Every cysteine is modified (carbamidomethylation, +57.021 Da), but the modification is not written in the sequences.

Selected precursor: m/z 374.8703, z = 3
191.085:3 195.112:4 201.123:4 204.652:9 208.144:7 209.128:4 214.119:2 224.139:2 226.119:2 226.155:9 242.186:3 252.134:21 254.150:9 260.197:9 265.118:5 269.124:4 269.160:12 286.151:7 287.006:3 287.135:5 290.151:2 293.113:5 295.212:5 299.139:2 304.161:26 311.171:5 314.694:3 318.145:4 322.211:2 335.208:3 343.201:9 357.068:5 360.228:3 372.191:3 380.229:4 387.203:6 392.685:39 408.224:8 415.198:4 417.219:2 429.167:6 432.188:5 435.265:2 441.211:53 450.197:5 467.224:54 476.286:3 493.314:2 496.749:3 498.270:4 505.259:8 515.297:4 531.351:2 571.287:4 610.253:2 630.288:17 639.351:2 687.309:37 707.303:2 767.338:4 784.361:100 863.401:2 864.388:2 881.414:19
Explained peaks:
m/z 304.161: y2
m/z 467.224: y3
m/z 630.288: y4
m/z 687.309: y5
m/z 784.361: y6
m/z 392.685: y6²⁺
m/z 881.414: y7
m/z 441.211: y7²⁺
m/z 505.259: y8²⁺
m/z 242.186: b2
m/z 493.314: b5
m/z 286.151: y2-H2O
m/z 287.135: y2-NH3
m/z 450.197: y3-NH3
m/z 767.338: y6-NH3
m/z 863.401: y7-H2O
m/z 864.388: y7-NH3
m/z 496.749: y8-NH3²⁺
m/z 322.211: b3-NH3
m/z 476.286: b5-NH3
m/z 639.351: b6-NH3
m/z 195.112: internal PP
m/z 226.155: internal KP
m/z 252.134: internal PPG
m/z 265.118: internal YE-CO
m/z 293.113: internal YE
m/z 318.145: internal PGY
m/z 380.229: internal KPPG
m/z 415.198: internal PPGY
m/z 610.253: internal PGYYE
m/z 707.303: internal PPGYYE
ID: IKPPGYYER
Conf.: very high
PTMs: none
Elemental formula: C53H79N13O14
Precursor mass error: +1.9 ppm
Cleavages seen: 7 of 8
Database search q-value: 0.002
Protein: NADH-ubiquinone oxidoreductase-like protein (CTHT_0016630, G0S2B3)
Species: Chaetomium thermophilum
Residues whose order the peaks leave open: E8-R9

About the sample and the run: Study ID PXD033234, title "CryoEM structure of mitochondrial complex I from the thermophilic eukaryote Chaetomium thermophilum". The analysed material came from Thermochaetoides thermophila. Recorded for this sample: material: purified mitochondrial complex I. Enzyme: trypsin. The fragmentation method was HCD, and the measurements were made on Orbitrap Fusion Lumos.